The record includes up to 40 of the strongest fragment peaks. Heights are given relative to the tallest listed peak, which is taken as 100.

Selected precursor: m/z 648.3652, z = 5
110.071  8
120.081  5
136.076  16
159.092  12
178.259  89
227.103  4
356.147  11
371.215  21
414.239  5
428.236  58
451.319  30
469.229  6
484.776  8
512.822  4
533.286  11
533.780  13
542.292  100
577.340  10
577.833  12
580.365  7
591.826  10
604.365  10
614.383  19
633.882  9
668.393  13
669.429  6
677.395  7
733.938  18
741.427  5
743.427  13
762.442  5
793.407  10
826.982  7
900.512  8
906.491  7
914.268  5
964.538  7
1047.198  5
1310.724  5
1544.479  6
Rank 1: (+304.21)-SAEK(+304.21)EISLWFQPEELVEYK(+304.21)
Estimated confidence: 99%
Mods: a TMTpro tag on the N-terminus, a TMTpro tag on K4 and a TMTpro tag on K19
Molecular formula: C132[13C]21H236N26[15N]6O43
Monoisotopic mass: 3236.7791 Da
Matched intensity: 33%
Protein: Nucleoside diphosphate kinase A (Nme1, P15532)
Protein positions: 125-143
Precursor neutral mass: 3236.790 Da
Order not fixed by the main ion series: S1-K4, P12-V16
Ion assignments: 120.081 (immonium F), 136.076 (immonium Y), 159.092 (immonium W), 356.147 (int. PEE), 451.319 (y1), 469.229 (int. PEEL), 512.822 (b4²⁺), 577.340 (b5²⁺), 614.383 (y2), 633.882 (b6²⁺), 668.393 (b7-H2O²⁺), 677.395 (b7²⁺), 733.938 (b8²⁺), 743.427 (y3), 826.982 (b9²⁺), 900.512 (b10²⁺), 964.538 (b11²⁺), 1310.724 (y8)

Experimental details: The sample is from Mus musculus. The sample: material: heart. Digestion was done with trypsin. Run on Orbitrap Fusion Lumos, fragmented with HCD.